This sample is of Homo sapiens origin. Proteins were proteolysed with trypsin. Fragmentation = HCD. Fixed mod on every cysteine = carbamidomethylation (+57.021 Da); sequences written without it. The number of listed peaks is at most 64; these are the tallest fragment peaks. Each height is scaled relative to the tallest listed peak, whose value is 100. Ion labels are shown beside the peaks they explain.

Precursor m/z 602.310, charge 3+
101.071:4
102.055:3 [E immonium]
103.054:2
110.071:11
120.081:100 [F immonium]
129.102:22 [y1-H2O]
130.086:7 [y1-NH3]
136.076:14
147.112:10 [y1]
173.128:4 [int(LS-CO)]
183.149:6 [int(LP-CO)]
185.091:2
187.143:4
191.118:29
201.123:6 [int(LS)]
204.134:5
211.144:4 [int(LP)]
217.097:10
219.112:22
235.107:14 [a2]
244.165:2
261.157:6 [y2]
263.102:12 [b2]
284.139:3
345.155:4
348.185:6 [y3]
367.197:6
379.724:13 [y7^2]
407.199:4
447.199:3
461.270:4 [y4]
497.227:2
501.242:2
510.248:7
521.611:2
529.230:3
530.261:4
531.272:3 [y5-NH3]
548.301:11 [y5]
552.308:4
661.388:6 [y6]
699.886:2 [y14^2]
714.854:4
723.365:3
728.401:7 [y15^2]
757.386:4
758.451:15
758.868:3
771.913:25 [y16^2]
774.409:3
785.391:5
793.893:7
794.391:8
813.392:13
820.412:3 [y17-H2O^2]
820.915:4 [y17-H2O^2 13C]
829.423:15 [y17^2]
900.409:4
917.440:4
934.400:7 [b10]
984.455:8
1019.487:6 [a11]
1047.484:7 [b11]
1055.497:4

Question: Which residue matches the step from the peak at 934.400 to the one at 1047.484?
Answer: The observed gap, 113.084, agrees with the residue mass of leucine or isoleucine (L/I), 113.084.

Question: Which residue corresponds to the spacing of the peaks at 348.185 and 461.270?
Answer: The gap amounts to 113.085; the matching residue is leucine or isoleucine (L/I) at residue mass 113.084.

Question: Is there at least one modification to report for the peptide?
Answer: Nope.

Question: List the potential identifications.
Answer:
1. FDSGGERGAGLPLSLSNK (almost certain, 99%)
Likely co-fragmented peptide: FAGNPWYYGK [z=2] - 204.134 y2; 219.112 b2; 367.197 y3; 530.261 y4; 813.392 y6; 984.455 y8; 1055.497 y9